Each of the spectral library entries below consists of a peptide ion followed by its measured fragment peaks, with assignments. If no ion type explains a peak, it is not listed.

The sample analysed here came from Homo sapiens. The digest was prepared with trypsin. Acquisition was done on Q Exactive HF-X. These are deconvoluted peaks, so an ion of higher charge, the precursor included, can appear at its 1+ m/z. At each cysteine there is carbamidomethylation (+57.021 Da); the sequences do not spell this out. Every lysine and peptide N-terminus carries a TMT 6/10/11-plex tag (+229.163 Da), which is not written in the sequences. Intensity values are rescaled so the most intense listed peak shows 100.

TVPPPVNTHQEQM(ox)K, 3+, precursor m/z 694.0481
110.071 = 68 (immonium H)
230.170 = 22 (intact tag)
266.125 = 10 (internal HQ)
331.217 = 27 (b1+)
376.276 = 16 (y1+)
391.234 = 10 (internal VPPP)
402.293 = 18 (a2+)
430.288 = 100 (b2+)
459.314 = 18 (y2-CH4SO+)
505.277 = 15 (internal PPPVN)
527.341 = 55 (b3+)
587.373 = 22 (y3-CH4SO+)
606.325 = 9 (internal PPPVNT)
624.393 = 39 (b4+)
716.418 = 40 (y4-CH4SO+)
721.447 = 21 (b5+)
820.516 = 19 (b6+)
844.475 = 36 (y5-CH4SO+)
934.559 = 11 (b7+)
981.534 = 26 (y6-CH4SO+)
1035.606 = 24 (b8+)
1045.530 = 10 (y6+)
1172.665 = 11 (b9+)
1429.769 = 12 (b11+)
1489.799 = 27 (y11-CH4SO+)
1553.798 = 10 (y11+)
1586.852 = 26 (y12-CH4SO+)
2080.128 = 10 (parent+)
Confidence in the match: 0.99